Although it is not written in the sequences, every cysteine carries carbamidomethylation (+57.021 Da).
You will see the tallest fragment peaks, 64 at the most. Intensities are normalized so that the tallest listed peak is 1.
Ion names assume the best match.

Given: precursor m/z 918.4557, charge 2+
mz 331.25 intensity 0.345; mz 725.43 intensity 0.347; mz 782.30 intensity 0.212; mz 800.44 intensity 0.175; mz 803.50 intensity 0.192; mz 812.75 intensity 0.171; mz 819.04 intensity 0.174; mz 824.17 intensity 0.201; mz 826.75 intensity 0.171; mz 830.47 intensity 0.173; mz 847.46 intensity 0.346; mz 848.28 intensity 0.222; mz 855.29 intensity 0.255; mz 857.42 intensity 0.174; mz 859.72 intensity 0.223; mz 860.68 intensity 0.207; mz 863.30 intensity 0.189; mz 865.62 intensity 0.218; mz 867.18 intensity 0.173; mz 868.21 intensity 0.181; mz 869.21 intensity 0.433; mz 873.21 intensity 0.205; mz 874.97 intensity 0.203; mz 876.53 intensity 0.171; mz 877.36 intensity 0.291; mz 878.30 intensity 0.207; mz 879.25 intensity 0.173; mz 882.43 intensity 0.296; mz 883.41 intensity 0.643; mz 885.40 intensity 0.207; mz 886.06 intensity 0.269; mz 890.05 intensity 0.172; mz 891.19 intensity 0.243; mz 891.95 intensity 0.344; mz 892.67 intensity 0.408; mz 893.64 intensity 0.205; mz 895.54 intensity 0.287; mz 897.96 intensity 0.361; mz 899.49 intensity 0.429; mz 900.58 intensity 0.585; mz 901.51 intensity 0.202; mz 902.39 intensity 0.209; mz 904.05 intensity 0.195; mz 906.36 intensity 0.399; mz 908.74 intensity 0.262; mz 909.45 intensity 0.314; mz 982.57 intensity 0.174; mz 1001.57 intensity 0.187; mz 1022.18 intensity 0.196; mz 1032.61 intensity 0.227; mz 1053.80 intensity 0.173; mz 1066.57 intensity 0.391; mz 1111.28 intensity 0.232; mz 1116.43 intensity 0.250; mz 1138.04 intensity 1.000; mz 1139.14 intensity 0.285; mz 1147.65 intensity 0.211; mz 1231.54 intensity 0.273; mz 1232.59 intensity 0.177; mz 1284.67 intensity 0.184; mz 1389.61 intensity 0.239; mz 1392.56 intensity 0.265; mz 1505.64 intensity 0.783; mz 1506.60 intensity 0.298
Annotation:
* 331.25 = y3
* 725.43 = y7
* 883.41 = y16^2+
* 909.45 = prec-18^2+
* 1001.57 = y9
* 1111.28 = b10
* 1116.43 = y10
* 1231.54 = y11
* 1232.59 = y11 isotope
* 1389.61 = y13
* 1392.56 = b13
* 1505.64 = b14
* 1506.60 = b14 isotope
Proposed sequence: AN(deam)FLSADDFEPALIPSK
Match confidence: 0.90
Close rivals: n/a
Modified residues: deamidation on N2; Molecular formula: C84H126N18O28; Calculated monoisotopic mass: 1834.8989 Da; Precursor error: -1.1 ppm; Matched intensity: 25%; Order taken from the database: N2-L4, S5-A6, F9-E10, P11-L13, P15-K17

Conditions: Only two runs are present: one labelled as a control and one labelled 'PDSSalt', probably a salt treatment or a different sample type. enzyme=trypsin. The fragmentation method was CID. Low-resolution MS/MS; allow 0.5 m/z on fragment masses.